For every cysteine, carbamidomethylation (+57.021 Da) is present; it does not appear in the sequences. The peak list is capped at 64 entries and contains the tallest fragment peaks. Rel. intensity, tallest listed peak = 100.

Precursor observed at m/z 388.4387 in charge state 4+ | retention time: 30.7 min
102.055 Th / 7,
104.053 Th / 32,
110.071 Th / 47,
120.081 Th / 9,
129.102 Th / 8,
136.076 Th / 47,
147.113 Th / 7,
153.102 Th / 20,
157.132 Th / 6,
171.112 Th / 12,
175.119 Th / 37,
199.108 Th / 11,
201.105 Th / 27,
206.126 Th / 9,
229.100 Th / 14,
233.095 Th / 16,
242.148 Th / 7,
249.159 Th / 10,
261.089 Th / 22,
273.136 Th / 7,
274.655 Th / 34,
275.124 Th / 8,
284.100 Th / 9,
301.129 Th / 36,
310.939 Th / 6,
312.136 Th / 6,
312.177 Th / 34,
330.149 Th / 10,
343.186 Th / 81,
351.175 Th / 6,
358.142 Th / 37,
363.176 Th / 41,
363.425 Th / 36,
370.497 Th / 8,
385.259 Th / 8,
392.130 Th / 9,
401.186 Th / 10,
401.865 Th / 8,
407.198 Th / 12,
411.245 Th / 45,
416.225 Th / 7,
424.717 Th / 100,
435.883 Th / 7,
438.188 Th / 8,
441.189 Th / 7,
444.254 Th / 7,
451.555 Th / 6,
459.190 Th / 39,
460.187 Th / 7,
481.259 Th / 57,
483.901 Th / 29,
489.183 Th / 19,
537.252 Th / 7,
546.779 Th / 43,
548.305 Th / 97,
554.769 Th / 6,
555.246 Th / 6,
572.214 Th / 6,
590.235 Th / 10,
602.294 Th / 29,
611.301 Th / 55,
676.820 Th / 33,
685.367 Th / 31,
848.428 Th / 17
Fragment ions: 175.119 = y1+; 312.177 = y2+; 411.245 = y3+; 206.126 = y3++; 548.305 = y4+; 274.655 = y4++; 685.367 = y5+; 343.186 = y5++; 848.428 = y6+; 424.717 = y6++; 481.259 = y7++; 546.779 = y8++; 611.301 = y9++; 676.820 = y10++; 483.901 = y11+++; 363.176 = y11++++; 199.108 = b2+; 330.149 = b3+; 459.190 = b4+; 590.235 = b5+; 602.294 = y9-H2O++; 312.136 = b3-H2O+; 171.112 = a2+; 201.105 = internal-PM-CO; 229.100 = internal-PM; 233.095 = internal-ME-CO; 261.089 = internal-ME; 273.136 = internal-YH-CO; 275.124 = internal-HH; 301.129 = internal-YH; 358.142 = internal-PME; 392.130 = internal-MEM; 438.188 = internal-YHH; 489.183 = internal-PMEM; 102.055 = Imm-E; 104.053 = Imm-M; 110.071 = Imm-H; 136.076 = Imm-Y; 363.425 = y11++++ isotope
Top hit: TPMEMLYHHVHR (0.99)
PTMs: none | Explained intensity: 86% | Bond coverage: 11 of 11 | Stretches of unproven order: none

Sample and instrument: Experimental condition: run type: standard. Fragmentation technique: HCD. These are synthetic peptides, not a digest.